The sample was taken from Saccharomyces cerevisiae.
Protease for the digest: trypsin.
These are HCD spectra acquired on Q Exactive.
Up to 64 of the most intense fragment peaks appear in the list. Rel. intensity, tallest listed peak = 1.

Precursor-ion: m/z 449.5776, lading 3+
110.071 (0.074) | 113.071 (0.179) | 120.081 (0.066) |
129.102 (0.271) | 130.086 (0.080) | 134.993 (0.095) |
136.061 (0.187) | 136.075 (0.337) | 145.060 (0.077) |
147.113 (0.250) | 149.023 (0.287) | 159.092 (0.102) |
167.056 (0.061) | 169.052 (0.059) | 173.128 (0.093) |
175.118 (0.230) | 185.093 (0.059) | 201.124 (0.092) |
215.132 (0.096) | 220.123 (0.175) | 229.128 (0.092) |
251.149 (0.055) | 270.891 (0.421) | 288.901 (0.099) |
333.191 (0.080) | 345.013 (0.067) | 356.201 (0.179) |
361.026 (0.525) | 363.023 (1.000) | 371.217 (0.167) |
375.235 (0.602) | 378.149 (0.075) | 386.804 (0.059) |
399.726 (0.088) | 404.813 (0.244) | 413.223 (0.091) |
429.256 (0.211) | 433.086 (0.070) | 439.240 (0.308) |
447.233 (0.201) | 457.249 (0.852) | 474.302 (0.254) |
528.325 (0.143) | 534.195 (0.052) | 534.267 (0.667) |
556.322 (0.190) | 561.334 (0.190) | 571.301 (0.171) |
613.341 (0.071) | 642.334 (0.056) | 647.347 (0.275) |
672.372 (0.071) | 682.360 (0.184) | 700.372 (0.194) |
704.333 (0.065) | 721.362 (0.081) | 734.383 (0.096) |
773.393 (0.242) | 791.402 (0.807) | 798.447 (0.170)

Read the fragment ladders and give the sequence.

For precursor m/z 449.5776 and charge 3+: neutral mass 1345.711 Da.

y series read C-terminus first; origin at water plus a proton (19.018):
y1 147.113: +128.095 = K
y2 333.191: +186.078 = W
y 447.233: +114.042 = a mass that would fit N, or G + G
y 534.267: +87.034 = S
y 647.347: +113.080 = L/I
y 734.383: +87.036 = S
y 791.402: +57.019 = G
The last y ion falls 555.32 short of MH+, which corresponds to a gap (residues unknown)

b series, N-terminal residue first, counted from a proton (1.007):
b 356.201: +355.194 = a gap (residues unknown)
b 457.249: +101.048 = T
b 556.322: +99.073 = V
b 613.341: +57.019 = G
b 700.372: +87.031 = S

So far the sequence reads (355.194 Da)TVGSLS(114.042 Da)WK, with masses in place of the unread parts. Leu and Ile weigh the same, so both are written L.

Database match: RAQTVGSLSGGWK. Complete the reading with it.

Gap 355.194 -> RAQ (355.197)
Gap 114.042 -> GG (114.043)
Peptide mass: 1345.710 Da (calculated).

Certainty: 99%
Identified fragments: y1-H2O 129.10, y1-NH3 130.09, int. GS 145.06, y1 147.11, Imm-W 159.09, int. TV-CO 173.13, int. TV 201.12, b4-H2O(2+) 220.12, b4(2+) 229.13, y2 333.19, b3 356.20, a4 429.26, b4-H2O 439.24, y4 447.23, b4 457.25, a5 528.33, y5 534.27, b5 556.32, b6 613.34, y6 647.35, a7 672.37, b7-H2O 682.36, b7 700.37, y7 734.38, y8-H2O 773.39, y8 791.40